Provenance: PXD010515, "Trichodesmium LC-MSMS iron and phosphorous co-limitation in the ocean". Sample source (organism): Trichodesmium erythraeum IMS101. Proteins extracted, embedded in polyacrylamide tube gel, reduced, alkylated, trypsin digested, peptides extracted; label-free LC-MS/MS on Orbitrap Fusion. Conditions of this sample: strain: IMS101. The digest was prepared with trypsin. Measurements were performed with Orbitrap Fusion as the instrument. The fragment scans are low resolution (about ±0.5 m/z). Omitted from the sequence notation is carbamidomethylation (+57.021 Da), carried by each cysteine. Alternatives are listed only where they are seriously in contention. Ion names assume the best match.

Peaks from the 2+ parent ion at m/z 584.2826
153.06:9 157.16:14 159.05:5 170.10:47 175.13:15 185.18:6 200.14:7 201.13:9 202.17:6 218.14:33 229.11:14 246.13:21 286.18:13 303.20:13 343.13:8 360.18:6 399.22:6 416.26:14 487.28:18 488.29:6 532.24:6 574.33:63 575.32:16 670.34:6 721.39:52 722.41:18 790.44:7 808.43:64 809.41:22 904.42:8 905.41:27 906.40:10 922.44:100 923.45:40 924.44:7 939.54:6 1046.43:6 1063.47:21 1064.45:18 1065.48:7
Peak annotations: y1-H2O 157.16; y1 175.13; a2 218.14; b2-NH3 229.11; b2 246.13; y2-NH3 286.18; y2 303.20; b3-NH3 343.13; b3 360.18; y3-NH3 399.22; y3 416.26; y4 487.28; y4 13C 488.29; y5 574.33; y6 721.39; y6 13C 722.41; y7-H2O 790.44; y7 808.43; y7 13C 809.41; y8-H2O 904.42; y8-NH3 905.41; y8-NH3 13C 906.40; y8 922.44; y8 13C 923.45
Possible sequences:
#1 NMNSFSAIQR - 99%
Modified residues: none; Theoretical neutral mass: 1166.5502 Da; Precursor mass error: +0.3 ppm; Matched intensity: 77%; Source protein: Aspartyl/glutamyl-tRNA(Asn/Gln) amidotransferase subunit B (gatB, Q10XY9); Residues: 233-242; Order not shown by the fragments: N1-M2